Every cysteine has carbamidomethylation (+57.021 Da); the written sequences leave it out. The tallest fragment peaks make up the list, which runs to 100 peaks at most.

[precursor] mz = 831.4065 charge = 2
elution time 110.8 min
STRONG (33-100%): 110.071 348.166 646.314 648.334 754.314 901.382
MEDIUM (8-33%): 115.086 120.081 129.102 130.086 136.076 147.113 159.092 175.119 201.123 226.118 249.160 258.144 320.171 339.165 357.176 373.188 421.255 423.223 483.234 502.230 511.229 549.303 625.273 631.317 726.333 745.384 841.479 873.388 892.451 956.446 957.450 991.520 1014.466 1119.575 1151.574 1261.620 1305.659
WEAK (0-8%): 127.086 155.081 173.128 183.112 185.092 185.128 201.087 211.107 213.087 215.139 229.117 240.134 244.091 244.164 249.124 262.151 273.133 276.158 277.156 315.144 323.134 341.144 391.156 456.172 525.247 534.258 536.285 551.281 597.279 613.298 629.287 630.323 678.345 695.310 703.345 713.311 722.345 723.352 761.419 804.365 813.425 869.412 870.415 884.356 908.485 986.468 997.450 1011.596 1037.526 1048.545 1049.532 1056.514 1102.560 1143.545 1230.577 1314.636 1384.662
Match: (pyro)-QVHYNEFIPQFEK, highly likely, 90%
Molecular formula: C79H108N18O22
Monoisotopic mass: 1660.7886 Da
Error: +5.9 ppm
Share of listed intensity explained: 58%
Source protein: Tubulin--tyrosine ligase-like protein 12 (Ttll12, Q3UDE2)
Observed mass: 1660.798 Da
Stretches of unproven order: Q1-V2
What each peak is: 110.071 imm(H); 120.081 imm(F); 129.102 y1-H2O; 130.086 y1-NH3; 136.076 imm(Y); 147.113 y1; 183.112 a2; 211.107 b2; 226.118 PQ internal; 244.091 NE internal; 258.144 y2-H2O; 276.158 y2; 320.171 a3; 348.166 b3; 373.188 PQF internal; 423.223 y3; 483.234 a4; 502.230 PQFE internal; 511.229 b4; 534.258 y4-NH3; 551.281 y4; 597.279 a5; 625.273 b5; 630.323 y5-H2O; 648.334 y5; 754.314 b6; 761.419 y6; 873.388 a7; 884.356 b7-NH3; 901.382 b7; 908.485 y7; 986.468 a8; 1014.466 b8; 1037.526 y8; 1151.574 y9; 1314.636 y10

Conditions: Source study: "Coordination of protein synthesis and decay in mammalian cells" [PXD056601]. Sample species: Mus musculus. The study asks how changes in global protein synthesis rates alter protein degradation and dilution rates in mammalian cells. It combines live-cell imaging and modelling with label-free proteomics of mouse fibroblasts (NIH/3T3) and mouse embryonic stem cells (CGR8) treated with cycloheximide or DMSO vehicle. The sample was digested using trypsin. Fragmentation by HCD; spectra measured on Orbitrap Exploris 480.